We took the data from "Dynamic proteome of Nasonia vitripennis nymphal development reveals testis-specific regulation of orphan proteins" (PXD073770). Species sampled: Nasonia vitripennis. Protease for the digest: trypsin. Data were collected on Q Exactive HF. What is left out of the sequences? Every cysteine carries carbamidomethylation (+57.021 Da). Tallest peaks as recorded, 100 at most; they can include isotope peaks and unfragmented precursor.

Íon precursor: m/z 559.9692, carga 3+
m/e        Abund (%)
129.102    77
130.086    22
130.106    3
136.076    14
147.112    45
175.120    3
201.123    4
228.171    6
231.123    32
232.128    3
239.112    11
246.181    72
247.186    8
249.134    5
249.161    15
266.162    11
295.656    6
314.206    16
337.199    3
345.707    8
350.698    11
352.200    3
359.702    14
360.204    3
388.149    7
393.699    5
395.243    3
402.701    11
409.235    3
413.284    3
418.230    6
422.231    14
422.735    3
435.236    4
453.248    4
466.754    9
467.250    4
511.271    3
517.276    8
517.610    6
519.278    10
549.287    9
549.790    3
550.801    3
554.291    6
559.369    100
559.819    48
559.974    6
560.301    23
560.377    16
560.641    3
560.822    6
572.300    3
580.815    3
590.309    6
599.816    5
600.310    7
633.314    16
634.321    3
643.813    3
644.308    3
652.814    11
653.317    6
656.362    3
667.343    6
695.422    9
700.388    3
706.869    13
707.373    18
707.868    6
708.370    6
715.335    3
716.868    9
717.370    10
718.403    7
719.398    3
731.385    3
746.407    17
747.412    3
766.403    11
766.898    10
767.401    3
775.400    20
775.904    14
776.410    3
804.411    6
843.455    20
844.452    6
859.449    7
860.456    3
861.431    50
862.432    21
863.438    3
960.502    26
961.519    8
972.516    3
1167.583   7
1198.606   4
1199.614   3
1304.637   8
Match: KHTLTHVDINTGDVK 0.99
Modifications: none
Elemental formula: C72H120N22O24
Calculated monoisotopic mass: 1676.8846 Da
Error: +0.7 ppm
Matched intensity: 56%
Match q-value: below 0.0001
From protein: Succinate dehydrogenase [ubiquinone] flavoprotein subunit, mitochondrial (100119074, A0A7M6UDF0)
Location: 621-635
Observed mass: 1676.886 Da
Residues the ladder does not order: G12-D13
Fragment assignments: y1-H2O+ 129.102, y1-NH3+ 130.086, y1-H2O+ isotope 130.106, y1+ 147.112, y2-H2O+ 228.171, internal HT 239.112, y2+ 246.181, y2+ isotope 247.186, b2-NH3+ 249.134, b2+ 266.162, b6-H2O++ 350.698, internal HTL 352.200, b6++ 359.702, b6++ isotope 360.204, internal NTGD 388.149, b7++ 409.235, y4+ 418.230, internal HTLT 453.248, b8++ 466.754, y14+++ 517.276, y14+++ isotope 517.610, y5+ 519.278, y10++ 549.287, y10++ isotope 549.790, prec-NH3+++ 554.291, prec+++ 559.974, y11++ 599.816, y6+ 633.314, y6+ isotope 634.321, y12++ 656.362, b6-H2O+ 700.388, y13++ 706.869, y13++ isotope 707.373, b13++ 716.868, b13++ isotope 717.370, b6+ 718.403, y7+ 746.407, y7+ isotope 747.412, b14++ 766.403, b14++ isotope 766.898, b14++ 2nd isotope 767.401, y14++ 775.400, y14++ isotope 775.904, y14++ 2nd isotope 776.410, y8+ 861.431, y8+ isotope 862.432, y8+ 2nd isotope 863.438, y9+ 960.502, y11+ 1198.606, y11+ isotope 1199.614